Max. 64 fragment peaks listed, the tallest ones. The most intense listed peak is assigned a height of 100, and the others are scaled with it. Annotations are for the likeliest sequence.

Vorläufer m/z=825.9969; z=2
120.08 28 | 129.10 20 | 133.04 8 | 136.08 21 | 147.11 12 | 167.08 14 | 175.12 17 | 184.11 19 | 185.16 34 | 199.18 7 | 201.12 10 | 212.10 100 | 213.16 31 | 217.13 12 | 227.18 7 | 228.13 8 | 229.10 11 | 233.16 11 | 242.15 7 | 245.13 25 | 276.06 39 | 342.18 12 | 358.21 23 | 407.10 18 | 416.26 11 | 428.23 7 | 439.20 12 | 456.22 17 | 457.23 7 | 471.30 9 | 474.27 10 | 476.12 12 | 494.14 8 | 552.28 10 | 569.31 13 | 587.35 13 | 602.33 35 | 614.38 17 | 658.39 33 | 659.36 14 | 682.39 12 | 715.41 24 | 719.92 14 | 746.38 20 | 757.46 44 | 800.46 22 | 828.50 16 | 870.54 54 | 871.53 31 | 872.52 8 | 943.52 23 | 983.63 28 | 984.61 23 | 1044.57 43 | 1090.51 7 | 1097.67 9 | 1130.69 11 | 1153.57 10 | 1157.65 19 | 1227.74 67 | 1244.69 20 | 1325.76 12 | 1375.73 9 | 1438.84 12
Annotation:
ion	m/z
y1	147.11
y4	474.27
y5	587.35
y6	658.39
y7	757.46
y8	870.54
y9	983.63
y10	1130.69
y11	1227.74
y11++	614.38
y13	1438.84
y13++	719.92
b2	213.16
y1-H2O	129.10
a2	185.16
internal PFI	358.21
internal PNPF	456.22
internal PFII	471.30
internal PNPFI	569.31
internal PNPFII	682.39
immonium F	120.08
Best candidate: LVPNPFIIVALNNVK (confidence 99%)
Mods: none
Formula: C79H131N19O19
Calculated mass: 1649.9869 Da
Error: -4.6 ppm
Matched intensity: 40%
Cleavages seen: 10 of 14
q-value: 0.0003
Measured neutral mass: 1649.979 Da
Order taken from the database: L1-V2, P3-N4, N12-V14

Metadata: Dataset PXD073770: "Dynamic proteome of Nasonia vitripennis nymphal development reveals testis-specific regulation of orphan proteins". Material from Nasonia vitripennis was analysed. The enzyme used for digestion was trypsin. Instrument | Q Exactive HF.